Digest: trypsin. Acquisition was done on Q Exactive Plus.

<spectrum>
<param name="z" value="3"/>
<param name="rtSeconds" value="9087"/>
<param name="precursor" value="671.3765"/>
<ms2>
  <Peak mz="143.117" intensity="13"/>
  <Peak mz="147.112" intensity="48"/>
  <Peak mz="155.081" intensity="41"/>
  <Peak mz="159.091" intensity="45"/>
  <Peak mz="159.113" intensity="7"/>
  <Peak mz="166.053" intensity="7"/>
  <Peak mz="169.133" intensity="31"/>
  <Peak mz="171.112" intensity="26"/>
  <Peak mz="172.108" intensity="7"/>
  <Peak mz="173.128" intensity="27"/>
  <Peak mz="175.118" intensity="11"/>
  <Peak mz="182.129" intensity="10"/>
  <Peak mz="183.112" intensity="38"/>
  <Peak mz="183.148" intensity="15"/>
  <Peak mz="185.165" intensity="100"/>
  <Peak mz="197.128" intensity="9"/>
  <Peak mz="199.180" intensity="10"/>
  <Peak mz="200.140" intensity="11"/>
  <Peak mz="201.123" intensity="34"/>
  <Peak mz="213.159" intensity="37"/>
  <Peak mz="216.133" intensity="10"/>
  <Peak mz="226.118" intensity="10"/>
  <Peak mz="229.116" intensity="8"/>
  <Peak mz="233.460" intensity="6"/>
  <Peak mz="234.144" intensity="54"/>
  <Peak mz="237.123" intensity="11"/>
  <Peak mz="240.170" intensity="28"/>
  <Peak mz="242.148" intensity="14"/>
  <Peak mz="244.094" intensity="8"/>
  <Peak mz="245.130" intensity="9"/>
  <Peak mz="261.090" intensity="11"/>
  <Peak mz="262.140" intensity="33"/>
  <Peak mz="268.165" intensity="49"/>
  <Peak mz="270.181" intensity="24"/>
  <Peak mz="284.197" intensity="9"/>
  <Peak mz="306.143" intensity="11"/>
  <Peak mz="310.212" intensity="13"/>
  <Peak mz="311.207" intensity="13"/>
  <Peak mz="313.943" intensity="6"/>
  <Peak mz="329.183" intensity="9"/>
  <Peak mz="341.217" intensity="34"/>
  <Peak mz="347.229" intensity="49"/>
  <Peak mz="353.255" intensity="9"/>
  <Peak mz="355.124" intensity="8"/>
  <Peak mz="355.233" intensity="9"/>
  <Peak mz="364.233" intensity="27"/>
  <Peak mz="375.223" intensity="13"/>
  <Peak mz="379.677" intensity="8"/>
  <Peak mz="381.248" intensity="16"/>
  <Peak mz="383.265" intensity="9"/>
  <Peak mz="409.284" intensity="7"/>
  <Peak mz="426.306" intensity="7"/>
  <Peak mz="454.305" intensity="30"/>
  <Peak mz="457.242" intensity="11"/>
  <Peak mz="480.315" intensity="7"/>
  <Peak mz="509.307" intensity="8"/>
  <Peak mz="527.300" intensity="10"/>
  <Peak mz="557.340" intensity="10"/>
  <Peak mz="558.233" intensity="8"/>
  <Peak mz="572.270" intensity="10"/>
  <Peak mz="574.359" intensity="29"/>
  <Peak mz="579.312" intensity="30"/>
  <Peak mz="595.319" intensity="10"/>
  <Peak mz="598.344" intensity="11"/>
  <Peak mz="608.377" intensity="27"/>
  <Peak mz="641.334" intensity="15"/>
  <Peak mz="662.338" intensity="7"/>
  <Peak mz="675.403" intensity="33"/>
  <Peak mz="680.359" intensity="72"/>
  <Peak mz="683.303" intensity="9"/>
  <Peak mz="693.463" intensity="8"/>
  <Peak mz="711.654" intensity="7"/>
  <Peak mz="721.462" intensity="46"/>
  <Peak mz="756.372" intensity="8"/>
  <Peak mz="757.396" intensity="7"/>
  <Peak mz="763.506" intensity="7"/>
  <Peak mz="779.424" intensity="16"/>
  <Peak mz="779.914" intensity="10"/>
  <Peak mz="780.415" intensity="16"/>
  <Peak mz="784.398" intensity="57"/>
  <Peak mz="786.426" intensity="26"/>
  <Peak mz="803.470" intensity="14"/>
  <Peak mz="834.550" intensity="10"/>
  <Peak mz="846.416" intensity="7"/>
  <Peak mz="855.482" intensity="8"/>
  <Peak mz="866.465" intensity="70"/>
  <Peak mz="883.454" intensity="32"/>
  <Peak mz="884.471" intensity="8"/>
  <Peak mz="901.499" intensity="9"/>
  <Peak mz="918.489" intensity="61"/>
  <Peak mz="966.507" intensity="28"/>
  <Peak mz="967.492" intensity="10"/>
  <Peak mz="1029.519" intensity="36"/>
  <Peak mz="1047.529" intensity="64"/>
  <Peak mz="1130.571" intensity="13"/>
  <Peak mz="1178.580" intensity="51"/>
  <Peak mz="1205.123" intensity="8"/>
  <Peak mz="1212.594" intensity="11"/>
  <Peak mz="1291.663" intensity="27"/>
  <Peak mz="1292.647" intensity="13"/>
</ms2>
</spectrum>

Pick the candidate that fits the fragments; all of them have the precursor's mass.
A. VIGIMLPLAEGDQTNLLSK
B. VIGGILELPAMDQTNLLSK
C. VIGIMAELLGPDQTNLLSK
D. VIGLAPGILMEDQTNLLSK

D, VIGLAPGILMEDQTNLLSK.

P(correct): 99%
Peak identities:
ion	m/z
y1	147.112
y2	234.144
y3	347.229
y5	574.359
y6	675.403
y7	803.470
y8	918.489
y9	1047.529
y10	1178.580
y11	1291.663
y14 2+	779.914
b2	213.159
b3	270.181
b4	383.265
b5	454.305
b7	608.377
b8	721.462
b9	834.550
y2-H2O	216.133
y5-NH3	557.340
y7-NH3	786.426
y9-H2O	1029.519
a2	185.165
a5	426.306
a8	693.463
int(APG)	226.118
int(GLA)	242.148
int(PGI)	268.165
int(IGL)	284.197
int(TNL)	329.183
int(NLL)	341.217
int(IGLA)	355.233
int(PGIL)	381.248
int(QTNL)	457.242
int(PGILME)	641.334
y14 2+ isotope	780.415
Likely interfering peptide: LLHYAGEVTYSVTGFLDK (3+, m/z 671.68): y2 262.140, b3 364.233, y3 375.223, b4 527.300, y5 579.312, y6 680.359, b7 784.398, y8 866.465, y10 1130.571